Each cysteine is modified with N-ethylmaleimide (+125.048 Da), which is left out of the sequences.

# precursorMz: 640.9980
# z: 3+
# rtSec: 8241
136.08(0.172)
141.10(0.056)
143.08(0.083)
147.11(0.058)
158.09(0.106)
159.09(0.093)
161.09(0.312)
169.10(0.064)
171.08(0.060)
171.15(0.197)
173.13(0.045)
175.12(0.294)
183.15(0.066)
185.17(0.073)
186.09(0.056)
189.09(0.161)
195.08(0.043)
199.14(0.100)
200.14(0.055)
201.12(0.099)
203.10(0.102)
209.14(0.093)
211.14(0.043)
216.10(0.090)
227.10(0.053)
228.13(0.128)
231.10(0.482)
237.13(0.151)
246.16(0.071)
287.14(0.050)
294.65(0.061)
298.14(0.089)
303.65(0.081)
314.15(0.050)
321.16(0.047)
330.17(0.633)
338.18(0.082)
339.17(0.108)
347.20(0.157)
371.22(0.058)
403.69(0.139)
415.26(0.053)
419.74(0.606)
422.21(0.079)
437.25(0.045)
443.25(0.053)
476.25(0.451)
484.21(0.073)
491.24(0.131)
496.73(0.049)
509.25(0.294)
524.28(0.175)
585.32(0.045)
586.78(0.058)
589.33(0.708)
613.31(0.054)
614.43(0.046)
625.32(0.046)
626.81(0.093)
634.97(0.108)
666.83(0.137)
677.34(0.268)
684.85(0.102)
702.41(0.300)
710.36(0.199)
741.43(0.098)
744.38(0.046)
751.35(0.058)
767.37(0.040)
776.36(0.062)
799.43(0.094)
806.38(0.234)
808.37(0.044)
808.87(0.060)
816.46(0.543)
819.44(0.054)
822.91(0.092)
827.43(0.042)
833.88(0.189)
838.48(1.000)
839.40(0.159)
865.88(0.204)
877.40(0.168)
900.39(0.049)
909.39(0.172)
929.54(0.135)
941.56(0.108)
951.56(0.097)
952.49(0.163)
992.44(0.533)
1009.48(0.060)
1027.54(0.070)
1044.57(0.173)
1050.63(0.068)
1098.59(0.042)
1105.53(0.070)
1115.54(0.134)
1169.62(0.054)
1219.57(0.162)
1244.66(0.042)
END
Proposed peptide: HVGQSPAEADLNLLETAR
Match confidence: very strong
Mods: none
Formula: C81H133N25O29
Monoisotopic mass: 1919.9701 Da
Precursor mass error: +1.1 ppm
Explained intensity: 53%
Source protein: Moesin/ezrin/radixin homolog 1 (Cdep, A8JQT5)
Taxon: Drosophila melanogaster
Observed mass: 1919.972 Da
Peak assignments: [(175.12, "y1"), (246.16, "y2"), (347.20, "y3"), (476.25, "y4"), (589.33, "y5"), (702.41, "y6"), (816.46, "y7"), (929.54, "y8"), (1044.57, "y9"), (1244.66, "y11"), (237.13, "b2"), (422.21, "b4"), (509.25, "b5"), (303.65, "b6++"), (677.34, "b7"), (339.17, "b7++"), (806.38, "b8"), (403.69, "b8++"), (992.44, "b10"), (496.73, "b10++"), (1105.53, "b11"), (1219.57, "b12"), (666.83, "b13++"), (158.09, "y1-NH3"), (799.43, "y7-NH3"), (1027.54, "y9-NH3"), (1098.59, "y10-NH3"), (491.24, "b5-H2O"), (294.65, "b6-H2O++"), (330.17, "b7-H2O++"), (209.14, "a2"), (141.10, "PA-CO internal"), (169.10, "PA internal"), (186.09, "GQ internal"), (200.14, "LN-CO internal"), (203.10, "ET-CO internal"), (216.10, "QS internal"), (228.13, "LN internal"), (231.10, "ET internal"), (298.14, "PAE internal"), (484.21, "PAEAD internal")]

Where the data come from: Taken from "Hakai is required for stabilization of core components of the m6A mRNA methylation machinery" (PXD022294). Sampled organism(s): Drosophila melanogaster. The sample: strain: S2R+; material: cells; genotype: control knockdown (lacZ dsRNA). Peptides were produced with trypsin as the protease. Note that the data were acquired on Q Exactive Plus with HCD fragmentation.